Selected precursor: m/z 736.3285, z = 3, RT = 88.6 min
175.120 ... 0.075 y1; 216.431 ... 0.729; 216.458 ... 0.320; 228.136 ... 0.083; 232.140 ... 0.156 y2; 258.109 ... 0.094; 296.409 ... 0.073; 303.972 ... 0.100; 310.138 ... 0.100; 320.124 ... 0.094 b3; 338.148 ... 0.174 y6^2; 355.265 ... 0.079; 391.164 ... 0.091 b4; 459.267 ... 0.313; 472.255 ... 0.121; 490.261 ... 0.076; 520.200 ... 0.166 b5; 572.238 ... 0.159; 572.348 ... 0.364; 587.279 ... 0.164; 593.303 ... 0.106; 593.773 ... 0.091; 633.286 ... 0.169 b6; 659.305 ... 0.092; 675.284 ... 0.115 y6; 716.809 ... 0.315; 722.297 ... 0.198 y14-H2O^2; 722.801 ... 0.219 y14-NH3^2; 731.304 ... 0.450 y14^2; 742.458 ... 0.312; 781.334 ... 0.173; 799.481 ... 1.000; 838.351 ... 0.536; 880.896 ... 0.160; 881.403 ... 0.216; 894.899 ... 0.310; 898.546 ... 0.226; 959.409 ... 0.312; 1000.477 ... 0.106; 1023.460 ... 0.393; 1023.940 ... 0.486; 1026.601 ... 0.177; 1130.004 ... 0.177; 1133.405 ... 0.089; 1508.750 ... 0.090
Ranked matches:
1) DFGAEILPPDFDGTGPAC[+57.0215]DGR | 90%
Modifications: carbamidomethylation on C18
Intensity explained: 19%
Bond coverage: 8 of 20
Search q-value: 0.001

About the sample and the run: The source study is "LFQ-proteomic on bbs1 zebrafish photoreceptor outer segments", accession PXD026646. Taxonomy: Danio rerio. Recorded for this sample: material: photoreceptor outer segments (retina); genotype: wild type sibling; time: adult, 5 months; extract: sucrose gradient enriched outer segments. Protein cleavage by trypsin. The mass spectrometer used was Q Exactive HF, with HCD as the fragmentation method.